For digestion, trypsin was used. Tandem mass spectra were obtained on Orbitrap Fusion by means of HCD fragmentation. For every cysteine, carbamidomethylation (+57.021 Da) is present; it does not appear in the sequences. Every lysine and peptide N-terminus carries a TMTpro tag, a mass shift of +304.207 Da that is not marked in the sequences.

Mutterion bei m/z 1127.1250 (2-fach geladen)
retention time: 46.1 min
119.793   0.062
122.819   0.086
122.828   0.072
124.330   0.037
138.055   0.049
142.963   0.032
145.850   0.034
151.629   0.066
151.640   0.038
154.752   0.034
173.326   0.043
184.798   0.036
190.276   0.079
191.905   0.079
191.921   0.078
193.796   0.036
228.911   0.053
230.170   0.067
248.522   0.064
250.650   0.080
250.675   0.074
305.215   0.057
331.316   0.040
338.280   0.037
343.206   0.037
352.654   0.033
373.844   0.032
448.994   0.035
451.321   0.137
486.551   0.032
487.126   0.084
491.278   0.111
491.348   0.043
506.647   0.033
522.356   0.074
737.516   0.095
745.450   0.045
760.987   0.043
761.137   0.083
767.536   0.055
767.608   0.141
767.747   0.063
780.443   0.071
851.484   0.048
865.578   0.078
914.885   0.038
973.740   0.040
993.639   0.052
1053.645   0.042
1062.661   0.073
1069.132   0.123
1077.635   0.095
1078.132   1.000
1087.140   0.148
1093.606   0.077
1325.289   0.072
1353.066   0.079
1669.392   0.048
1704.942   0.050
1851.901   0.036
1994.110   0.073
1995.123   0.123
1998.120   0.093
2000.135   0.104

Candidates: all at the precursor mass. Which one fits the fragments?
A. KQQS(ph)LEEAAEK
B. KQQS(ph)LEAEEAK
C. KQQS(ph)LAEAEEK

B fits best. Compare the matched b and y ions: 6 for A, 8 for B and 6 for C.

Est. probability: 0.99
Annotation: y1 at 451.321, y2 at 522.356, y4 at 780.443, y5 at 851.484, y7 at 1093.606, b1 at 737.516, b2 at 865.578, b3 at 993.639, b4-H3PO4 at 1062.661, b10-H3PO4 at 1704.942, precursor-H3PO4++ at 1078.132, whole tag at 305.215